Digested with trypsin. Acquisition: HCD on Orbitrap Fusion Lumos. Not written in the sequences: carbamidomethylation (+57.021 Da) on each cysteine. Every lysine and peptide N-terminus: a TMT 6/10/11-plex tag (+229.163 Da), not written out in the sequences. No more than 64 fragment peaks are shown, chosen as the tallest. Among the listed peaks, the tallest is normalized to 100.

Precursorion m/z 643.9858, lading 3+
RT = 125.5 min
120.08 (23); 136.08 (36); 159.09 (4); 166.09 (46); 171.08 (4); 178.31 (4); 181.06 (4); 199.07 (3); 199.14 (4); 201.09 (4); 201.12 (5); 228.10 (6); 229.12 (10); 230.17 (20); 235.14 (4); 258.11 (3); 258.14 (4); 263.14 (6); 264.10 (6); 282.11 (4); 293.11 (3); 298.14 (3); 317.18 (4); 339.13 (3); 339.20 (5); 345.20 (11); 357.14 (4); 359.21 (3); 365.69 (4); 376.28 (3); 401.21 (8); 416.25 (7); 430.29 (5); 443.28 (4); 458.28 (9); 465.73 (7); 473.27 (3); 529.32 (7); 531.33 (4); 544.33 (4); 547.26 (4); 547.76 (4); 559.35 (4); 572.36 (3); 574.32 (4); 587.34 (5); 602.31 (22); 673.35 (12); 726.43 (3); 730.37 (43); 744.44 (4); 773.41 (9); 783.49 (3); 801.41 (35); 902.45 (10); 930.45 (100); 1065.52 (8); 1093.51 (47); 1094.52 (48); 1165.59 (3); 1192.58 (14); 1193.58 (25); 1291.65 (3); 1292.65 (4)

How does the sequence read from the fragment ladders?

Neutral precursor mass: 1928.936 Da, from m/z 643.9858 at charge 3+.

b series | from N-terminus | start H+ (1.007):
b1 416.25: +415.24 = W with the terminal +229.16
b2 473.27: +57.02 = G
b3 602.31: +129.04 = E
b4 673.35: +71.04 = A
b5 730.37: +57.02 = G
b6 801.41: +71.04 = A
b7 930.45: +129.04 = E
b8 1093.51: +163.06 = Y
b9 1192.58: +99.07 = V
b10 1291.65: +99.07 = V
Delta (MH+ - H2O - last b): 620.28 = an unassigned stretch

Result: WGEAGAEYVV(620.28 Da), incomplete where a mass is shown.

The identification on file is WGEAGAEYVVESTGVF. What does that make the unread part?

The gap of 620.28 is ESTGVF, calculated 620.281.
Peptide mass: 1928.936 Da (calculated).

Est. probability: 99%
What each peak is:
mz,ion
120.08,F immonium
136.08,Y immonium
159.09,W immonium
166.09,y1
199.14,int. VV
201.09,int. EA
201.12,int. VE-CO
229.12,int. VE
230.17,tag ion
235.14,int. YV-CO
258.11,int. GEA
258.14,int. TGV
263.14,int. YV
293.11,int. EY
416.25,b1
473.27,b2
574.32,a3
602.31,b3
673.35,b4
730.37,b5
773.41,a6
801.41,b6
902.45,a7
930.45,b7
1065.52,a8
1093.51,b8
1094.52,b8 M+1
1192.58,b9
1291.65,b10
1292.65,b10 M+1